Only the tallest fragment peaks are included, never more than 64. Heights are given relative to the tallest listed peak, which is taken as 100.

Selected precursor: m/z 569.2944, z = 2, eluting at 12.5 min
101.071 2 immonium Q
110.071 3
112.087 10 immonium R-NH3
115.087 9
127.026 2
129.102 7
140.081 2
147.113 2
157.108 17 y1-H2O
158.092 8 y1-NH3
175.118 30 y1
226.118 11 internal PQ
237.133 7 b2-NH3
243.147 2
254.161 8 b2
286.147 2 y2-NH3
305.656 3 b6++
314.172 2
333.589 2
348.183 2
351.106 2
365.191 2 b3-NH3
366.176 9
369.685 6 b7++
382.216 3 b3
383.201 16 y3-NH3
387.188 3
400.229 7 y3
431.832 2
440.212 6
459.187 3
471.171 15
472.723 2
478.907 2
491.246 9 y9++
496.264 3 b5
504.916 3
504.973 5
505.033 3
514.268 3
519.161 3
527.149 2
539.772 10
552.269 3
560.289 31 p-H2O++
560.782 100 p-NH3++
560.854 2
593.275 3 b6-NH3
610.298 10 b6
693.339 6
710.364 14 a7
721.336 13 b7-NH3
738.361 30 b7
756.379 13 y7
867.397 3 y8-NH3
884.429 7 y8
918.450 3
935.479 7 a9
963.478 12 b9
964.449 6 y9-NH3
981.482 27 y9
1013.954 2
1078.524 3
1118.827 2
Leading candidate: RPQGGNQPQR
Assignment confidence: 0.99
Calculated monoisotopic mass: 1136.5799 Da; Error: -5.0 ppm; Explained intensity: 77%; Cleavages seen: 7 of 9; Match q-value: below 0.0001; Measured neutral mass: 1136.574 Da; Residues whose order the peaks leave open: P8-Q9

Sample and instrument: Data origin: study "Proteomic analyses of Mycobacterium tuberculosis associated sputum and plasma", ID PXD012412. Species in the dataset: Mycobacterium tuberculosis and Homo sapiens. Sample conditions: extract: FASP tryptic digest. Peptides were generated by digestion with trypsin. Precursors were fragmented using HCD; instrument: Q Exactive.